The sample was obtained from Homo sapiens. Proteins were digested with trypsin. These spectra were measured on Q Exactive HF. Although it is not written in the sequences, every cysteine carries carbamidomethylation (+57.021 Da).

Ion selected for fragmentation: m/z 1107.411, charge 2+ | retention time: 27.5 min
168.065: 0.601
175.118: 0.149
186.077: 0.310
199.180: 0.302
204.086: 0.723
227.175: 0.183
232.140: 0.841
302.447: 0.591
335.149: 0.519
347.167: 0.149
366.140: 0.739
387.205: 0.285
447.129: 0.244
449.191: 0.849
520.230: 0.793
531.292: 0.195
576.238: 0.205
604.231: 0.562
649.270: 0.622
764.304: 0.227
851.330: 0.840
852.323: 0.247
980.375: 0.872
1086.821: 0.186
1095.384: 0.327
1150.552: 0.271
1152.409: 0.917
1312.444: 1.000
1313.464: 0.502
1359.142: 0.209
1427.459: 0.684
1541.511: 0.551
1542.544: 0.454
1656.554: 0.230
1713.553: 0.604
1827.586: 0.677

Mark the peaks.
175.118 is y1, 199.180 is a2, 227.175 is b2, 335.149 is y2, 387.205 is b3, 447.129 is int. CNGD, 449.191 is y3, 520.230 is y4, 649.270 is y5, 764.304 is y6, 851.330 is y7, 980.375 is y8, 1095.384 is y9, 1152.409 is y10, 1312.444 is y11, 1427.459 is y12, 1541.511 is y13, 1656.554 is y14, 1713.553 is y15, 1827.586 is y16

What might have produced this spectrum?
1. LLCNGDNDCGDQ[Deamidated]SDEANCR	0.98

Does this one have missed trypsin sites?
No missed cleavages.

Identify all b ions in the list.
b2 and b3.

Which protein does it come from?
Complement component C8 beta chain (C8B, P07358), residues 138 to 156.

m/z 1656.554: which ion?
The peak at m/z 1656.554 comes from y14, that is, the last 14 residues (DNDCGDQSDEANCR), charge 1+.